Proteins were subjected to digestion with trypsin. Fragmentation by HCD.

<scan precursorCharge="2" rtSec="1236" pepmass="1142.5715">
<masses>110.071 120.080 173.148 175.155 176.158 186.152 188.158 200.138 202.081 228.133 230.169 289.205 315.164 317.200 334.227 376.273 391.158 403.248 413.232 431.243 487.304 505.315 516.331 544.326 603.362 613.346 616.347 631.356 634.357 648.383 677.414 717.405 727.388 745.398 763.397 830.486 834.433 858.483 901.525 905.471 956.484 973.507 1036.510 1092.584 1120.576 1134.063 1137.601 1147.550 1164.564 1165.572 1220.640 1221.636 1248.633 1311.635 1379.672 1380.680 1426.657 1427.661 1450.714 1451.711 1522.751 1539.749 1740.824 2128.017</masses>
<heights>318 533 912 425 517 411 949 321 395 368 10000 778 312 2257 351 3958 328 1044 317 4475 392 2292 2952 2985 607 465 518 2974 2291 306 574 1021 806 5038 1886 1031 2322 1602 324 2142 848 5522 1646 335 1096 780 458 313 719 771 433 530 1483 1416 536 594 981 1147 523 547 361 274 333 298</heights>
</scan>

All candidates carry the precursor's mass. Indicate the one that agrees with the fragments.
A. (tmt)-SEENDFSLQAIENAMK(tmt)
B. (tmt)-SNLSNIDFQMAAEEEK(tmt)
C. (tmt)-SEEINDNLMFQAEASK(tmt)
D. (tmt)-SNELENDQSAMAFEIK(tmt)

Final answer: B, (tmt)-SNLSNIDFQMAAEEEK(tmt).

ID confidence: 99%
What each peak is: 120.080 (F immonium), 200.138 (internal NL-CO), 202.081 (internal SN), 228.133 (internal NL), 230.169 (whole tag), 289.205 (a1), 315.164 (internal NLS), 317.200 (b1), 376.273 (y1), 391.158 (internal DFQ), 403.248 (a2), 413.232 (b2-H2O), 431.243 (b2), 487.304 (y2-H2O), 505.315 (y2), 516.331 (a3), 544.326 (b3), 603.362 (a4), 613.346 (b4-H2O), 616.347 (y3-H2O), 631.356 (b4), 634.357 (y3), 717.405 (a5), 727.388 (b5-H2O), 745.398 (b5), 763.397 (y4), 830.486 (a6), 834.433 (y5), 858.483 (b6), 905.471 (y6), 956.484 (b7-NH3), 973.507 (b7), 1036.510 (y7), 1092.584 (a8), 1120.576 (b8), 1134.063 (precursor-NH3(2+)), 1147.550 (y8-NH3), 1164.564 (y8), 1165.572 (y8 isotope), 1220.640 (a9), 1221.636 (a9 isotope), 1248.633 (b9), 1311.635 (y9), 1379.672 (b10), 1380.680 (b10 isotope), 1426.657 (y10), 1427.661 (y10 isotope), 1450.714 (b11), 1451.711 (b11 isotope), 1539.749 (y11), 1740.824 (y13)